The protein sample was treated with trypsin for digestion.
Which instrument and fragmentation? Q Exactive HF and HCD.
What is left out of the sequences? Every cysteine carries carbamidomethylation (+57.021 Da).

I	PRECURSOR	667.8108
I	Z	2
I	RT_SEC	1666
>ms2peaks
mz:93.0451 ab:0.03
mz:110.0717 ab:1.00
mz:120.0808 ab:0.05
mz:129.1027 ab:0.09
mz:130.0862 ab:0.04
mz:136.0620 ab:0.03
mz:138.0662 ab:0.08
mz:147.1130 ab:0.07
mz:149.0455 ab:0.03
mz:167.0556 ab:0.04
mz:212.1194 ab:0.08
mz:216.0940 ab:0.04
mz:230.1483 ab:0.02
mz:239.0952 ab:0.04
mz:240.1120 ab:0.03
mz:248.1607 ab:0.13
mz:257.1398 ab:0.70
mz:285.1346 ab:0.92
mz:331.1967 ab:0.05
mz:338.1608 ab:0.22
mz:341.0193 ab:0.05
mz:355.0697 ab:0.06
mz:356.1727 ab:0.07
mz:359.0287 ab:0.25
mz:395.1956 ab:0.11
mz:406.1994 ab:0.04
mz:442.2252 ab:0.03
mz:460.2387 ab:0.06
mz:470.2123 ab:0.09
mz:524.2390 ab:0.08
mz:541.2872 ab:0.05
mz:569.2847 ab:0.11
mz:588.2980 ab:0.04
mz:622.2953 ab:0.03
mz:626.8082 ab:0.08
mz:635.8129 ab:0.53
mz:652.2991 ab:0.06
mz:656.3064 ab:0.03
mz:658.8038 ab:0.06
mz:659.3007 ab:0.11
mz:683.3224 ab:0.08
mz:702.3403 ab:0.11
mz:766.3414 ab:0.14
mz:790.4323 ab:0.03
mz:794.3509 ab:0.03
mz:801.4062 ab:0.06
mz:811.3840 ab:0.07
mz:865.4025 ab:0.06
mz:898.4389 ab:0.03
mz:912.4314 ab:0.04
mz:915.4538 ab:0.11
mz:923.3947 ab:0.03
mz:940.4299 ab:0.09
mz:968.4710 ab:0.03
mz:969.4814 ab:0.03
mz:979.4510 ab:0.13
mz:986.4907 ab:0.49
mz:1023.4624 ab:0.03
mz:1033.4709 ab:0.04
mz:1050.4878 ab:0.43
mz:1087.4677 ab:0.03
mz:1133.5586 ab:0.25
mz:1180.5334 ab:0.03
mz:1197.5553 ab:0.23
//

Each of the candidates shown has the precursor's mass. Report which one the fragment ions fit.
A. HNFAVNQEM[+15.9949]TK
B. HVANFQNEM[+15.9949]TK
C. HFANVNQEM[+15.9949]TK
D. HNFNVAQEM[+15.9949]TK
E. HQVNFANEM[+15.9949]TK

C

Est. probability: 99%
Marked peaks: 147.1130 is y1; 248.1607 is y2; 395.1956 is y3; 524.2390 is y4; 652.2991 is y5; 766.3414 is y6; 865.4025 is y7; 979.4510 is y8; 1050.4878 is y9; 1197.5553 is y10; 285.1346 is b2; 356.1727 is b3; 470.2123 is b4; 569.2847 is b5; 683.3224 is b6; 811.3840 is b7; 406.1994 is b7²⁺; 940.4299 is b8; 1087.4677 is b9; 129.1027 is y1-H2O; 130.0862 is y1-NH3; 230.1483 is y2-H2O; 331.1967 is y3-CH4SO; 460.2387 is y4-CH4SO; 588.2980 is y5-CH4SO; 702.3403 is y6-CH4SO; 801.4062 is y7-CH4SO; 915.4538 is y8-CH4SO; 986.4907 is y9-CH4SO; 1033.4709 is y9-NH3; 1133.5586 is y10-CH4SO; 1180.5334 is y10-NH3; 338.1608 is b3-H2O; 794.3509 is b7-NH3; 923.3947 is b8-NH3; 1023.4624 is b9-CH4SO; 257.1398 is a2; 541.2872 is a5; 912.4314 is a8; 635.8129 is precursor-CH4SO²⁺; 658.8038 is precursor-H2O²⁺; 659.3007 is precursor-NH3²⁺; 110.0717 is H immonium; 120.0808 is F immonium